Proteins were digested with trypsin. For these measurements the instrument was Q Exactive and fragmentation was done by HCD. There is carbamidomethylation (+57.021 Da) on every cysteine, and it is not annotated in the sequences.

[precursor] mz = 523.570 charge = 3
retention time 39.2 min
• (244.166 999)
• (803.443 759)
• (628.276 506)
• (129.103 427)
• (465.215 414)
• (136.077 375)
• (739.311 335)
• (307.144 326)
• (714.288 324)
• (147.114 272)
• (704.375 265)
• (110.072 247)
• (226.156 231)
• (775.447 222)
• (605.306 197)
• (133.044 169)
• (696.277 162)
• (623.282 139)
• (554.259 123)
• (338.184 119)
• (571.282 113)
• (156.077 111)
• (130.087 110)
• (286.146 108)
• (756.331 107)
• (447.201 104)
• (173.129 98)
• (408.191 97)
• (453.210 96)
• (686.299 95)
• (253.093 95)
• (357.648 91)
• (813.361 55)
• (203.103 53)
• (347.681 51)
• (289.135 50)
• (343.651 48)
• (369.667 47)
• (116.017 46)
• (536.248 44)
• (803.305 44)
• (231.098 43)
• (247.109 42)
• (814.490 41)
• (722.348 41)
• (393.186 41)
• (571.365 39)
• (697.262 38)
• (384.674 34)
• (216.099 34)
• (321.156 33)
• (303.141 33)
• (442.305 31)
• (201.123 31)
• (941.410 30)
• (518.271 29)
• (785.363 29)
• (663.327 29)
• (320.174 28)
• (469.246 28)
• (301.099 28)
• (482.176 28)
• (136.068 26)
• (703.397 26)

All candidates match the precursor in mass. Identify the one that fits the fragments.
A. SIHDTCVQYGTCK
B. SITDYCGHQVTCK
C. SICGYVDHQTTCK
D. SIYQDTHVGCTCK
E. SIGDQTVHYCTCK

A, SIHDTCVQYGTCK. Count of matched b and y ions: 14 for A, 4 for B, 4 for C, 4 for D and 4 for E.

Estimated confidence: 0.99
What each peak is: imm H (110.072), y1-H2O (129.103), y1-NH3 (130.087), imm C(cam) (133.044), imm Y (136.077), y1 (147.114), a2 (173.129), b2 (201.123), internal HD (253.093), y2-H2O (289.135), y2 (307.144), b3-H2O (320.174), b3 (338.184), b6²⁺ (357.648), y6-H2O²⁺ (369.667), y3 (408.191), y4-H2O (447.201), b4 (453.210), y4 (465.215), b5-H2O (536.248), b5 (554.259), y5 (628.276), b6-H2O (696.277), b6 (714.288), y6-NH3 (739.311), y6 (756.331), a7 (785.363), b7 (813.361), b8 (941.410)